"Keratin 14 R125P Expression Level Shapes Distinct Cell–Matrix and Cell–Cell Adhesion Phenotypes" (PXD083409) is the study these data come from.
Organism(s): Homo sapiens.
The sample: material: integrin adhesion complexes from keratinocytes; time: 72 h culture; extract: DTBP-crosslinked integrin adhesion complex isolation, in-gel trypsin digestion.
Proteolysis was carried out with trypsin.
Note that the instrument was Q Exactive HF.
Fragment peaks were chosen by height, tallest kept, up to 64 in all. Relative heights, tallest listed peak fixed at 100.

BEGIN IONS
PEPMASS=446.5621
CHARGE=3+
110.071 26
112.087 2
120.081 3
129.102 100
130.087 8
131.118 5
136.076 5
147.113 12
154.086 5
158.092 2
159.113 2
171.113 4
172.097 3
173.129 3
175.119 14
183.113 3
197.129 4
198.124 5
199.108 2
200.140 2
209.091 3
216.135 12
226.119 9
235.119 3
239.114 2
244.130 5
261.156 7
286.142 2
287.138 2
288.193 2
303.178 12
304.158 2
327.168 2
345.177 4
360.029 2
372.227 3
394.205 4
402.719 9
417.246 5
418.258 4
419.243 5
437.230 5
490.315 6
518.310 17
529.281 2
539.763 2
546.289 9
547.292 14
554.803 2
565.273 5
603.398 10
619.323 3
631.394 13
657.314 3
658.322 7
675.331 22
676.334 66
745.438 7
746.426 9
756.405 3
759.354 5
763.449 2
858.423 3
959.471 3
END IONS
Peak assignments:
| m/z | ion |
|---|---|
| 110.071 | Imm-H |
| 112.087 | Imm-R-NH3 |
| 120.081 | Imm-F |
| 158.092 | y1-NH3 |
| 175.119 | y1 |
| 303.178 | y2 |
| 539.763 | y9-H2O²⁺ |
| 565.273 | y4 |
| 619.323 | b6-NH3 |
| 759.354 | y6 |
| 858.423 | y7 |
| 959.471 | y8 |
Possible identities:
1. LQHTVGHFDQR (0.90)
Theoretical neutral mass: 1336.6636 Da
Error: +0.6 ppm
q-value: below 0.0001
Neutral mass: 1336.664 Da